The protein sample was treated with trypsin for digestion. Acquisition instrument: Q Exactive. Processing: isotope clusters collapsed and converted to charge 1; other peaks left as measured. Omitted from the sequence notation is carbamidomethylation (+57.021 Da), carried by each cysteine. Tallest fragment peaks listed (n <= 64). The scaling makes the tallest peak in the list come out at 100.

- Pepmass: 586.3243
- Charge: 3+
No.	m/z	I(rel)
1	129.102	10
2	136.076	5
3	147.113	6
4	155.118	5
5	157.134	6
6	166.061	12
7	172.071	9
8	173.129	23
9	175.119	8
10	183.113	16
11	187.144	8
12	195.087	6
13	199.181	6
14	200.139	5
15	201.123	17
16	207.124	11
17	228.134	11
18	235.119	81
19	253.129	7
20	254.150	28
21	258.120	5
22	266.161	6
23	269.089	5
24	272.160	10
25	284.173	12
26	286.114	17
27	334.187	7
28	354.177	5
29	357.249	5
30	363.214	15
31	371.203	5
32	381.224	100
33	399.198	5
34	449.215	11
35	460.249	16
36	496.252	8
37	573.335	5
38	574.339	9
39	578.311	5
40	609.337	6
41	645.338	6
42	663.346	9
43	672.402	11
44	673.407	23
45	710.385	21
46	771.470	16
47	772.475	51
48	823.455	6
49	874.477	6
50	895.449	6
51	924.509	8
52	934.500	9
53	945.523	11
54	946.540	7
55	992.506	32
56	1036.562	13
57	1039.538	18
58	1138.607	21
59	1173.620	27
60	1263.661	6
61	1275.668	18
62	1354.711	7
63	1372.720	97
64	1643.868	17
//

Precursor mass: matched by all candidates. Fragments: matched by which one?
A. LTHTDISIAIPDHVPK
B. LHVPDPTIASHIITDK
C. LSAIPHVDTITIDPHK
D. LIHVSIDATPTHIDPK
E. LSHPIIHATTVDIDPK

Answer: C
Matched b and y fragment ions: 2 for A, 2 for B, 16 for C, 4 for D and 4 for E.

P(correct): 0.99
Peaks accounted for: 381.224 = y3 | 1372.720 = y12 | 235.119 = int(PH) | 254.150 = b3-H2O | 173.129 = a2 | 1138.607 = y10 | 710.385 = y6 | 1275.668 = y11 | 1039.538 = y9 | 201.123 = b2 | 1643.868 = y15 | 183.113 = b2-H2O | 363.214 = y3-H2O | 284.173 = y2 | 449.215 = int(PHVD) | 207.124 = int(PH-CO) | 129.102 = y1-H2O | 272.160 = b3 | 934.500 = b9 | 663.346 = int(PHVDTI) | 924.509 = y8 | 496.252 = y4 | 334.187 = int(PHV) | 1354.711 = y12-H2O | 609.337 = y5 | 147.113 = y1 | 266.161 = y2-H2O | 823.455 = y7